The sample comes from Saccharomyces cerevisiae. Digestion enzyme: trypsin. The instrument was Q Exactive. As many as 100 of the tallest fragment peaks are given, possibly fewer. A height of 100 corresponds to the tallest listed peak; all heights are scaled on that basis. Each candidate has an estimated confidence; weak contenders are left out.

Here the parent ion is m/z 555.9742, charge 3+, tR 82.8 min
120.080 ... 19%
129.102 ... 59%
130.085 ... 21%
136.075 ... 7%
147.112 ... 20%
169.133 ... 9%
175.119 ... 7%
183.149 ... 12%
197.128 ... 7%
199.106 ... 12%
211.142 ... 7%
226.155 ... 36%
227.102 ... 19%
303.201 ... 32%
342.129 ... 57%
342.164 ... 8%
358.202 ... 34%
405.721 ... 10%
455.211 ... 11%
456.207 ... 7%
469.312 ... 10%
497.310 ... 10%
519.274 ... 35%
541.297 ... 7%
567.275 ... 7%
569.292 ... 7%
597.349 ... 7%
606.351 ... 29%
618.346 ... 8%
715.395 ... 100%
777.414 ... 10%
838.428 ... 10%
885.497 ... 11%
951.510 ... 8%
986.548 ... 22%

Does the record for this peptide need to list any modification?
None to report.

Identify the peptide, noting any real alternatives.
LPEDPKTGLPVTDGVK [0.99]

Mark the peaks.
129.10,y1-18
130.09,y1-17
147.11,y1
169.13,internal PV-28
183.15,a2
197.13,internal PV
199.11,internal PE-28
211.14,b2
226.16,internal PK
227.10,internal PE
303.20,y3
342.13,internal PED
358.20,y7^2
455.21,b4
519.27,y5
567.28,internal PEDPK
569.29,internal PVTDGV
597.35,y12-18^2
606.35,y12^2
618.35,y6
715.40,y7
838.43,b8
885.50,y9
951.51,b9
986.55,y10

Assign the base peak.
That's y7 at m/z 715.395, in other words the last 7 residues (PVTDGVK), charge 1+.

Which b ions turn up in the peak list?
b2, b4, b8 and b9.

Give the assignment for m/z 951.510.
You are looking at b9 at m/z 951.510, which corresponds to the first 9 residues (LPEDPKTGL), charge 1+.